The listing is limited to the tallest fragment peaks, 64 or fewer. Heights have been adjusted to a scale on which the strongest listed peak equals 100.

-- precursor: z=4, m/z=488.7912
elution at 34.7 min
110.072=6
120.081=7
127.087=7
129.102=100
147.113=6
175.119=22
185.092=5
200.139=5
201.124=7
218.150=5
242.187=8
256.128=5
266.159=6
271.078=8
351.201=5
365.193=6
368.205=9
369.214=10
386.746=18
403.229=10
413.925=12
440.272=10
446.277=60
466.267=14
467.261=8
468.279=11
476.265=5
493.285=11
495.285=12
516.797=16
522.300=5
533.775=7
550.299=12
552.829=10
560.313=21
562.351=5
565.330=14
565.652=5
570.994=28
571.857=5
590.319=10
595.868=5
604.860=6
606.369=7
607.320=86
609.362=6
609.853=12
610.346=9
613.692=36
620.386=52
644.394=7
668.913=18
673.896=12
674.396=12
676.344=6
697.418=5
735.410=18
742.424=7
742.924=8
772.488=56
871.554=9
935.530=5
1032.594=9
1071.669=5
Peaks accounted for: 175.12 y1, 403.23 y3, 550.30 y4, 607.32 y5, 735.41 y6, 935.53 y8, 1032.59 y9, 516.80 y9++, 560.31 y10++, 609.85 y11++, 673.90 y12++, 742.42 y13++, 495.29 y13+++, 570.99 y15+++, 613.69 y16+++, 242.19 b2, 606.37 b5, 552.83 b10++, 365.19 internal NLH, 446.28 internal LKGF, 493.29 internal KNLH, 110.07 H immonium, 120.08 F immonium, 674.40 y12++ M+1, 742.92 y13++ M+1
Best match: LKNLHKVSPSLKGFLDR (0.99)
Formula: C89H150N26O23 | Bonds covered: 14 of 16 | Source protein: Serine/threonine-protein kinase PAK 4 (PAK4, O96013) | Protein's organism: Homo sapiens | Residues whose order the peaks leave open: N3-L4, L15-D16

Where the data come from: The analysed material came from Homo sapiens. Proteins were proteolysed with trypsin. Fragmented using HCD.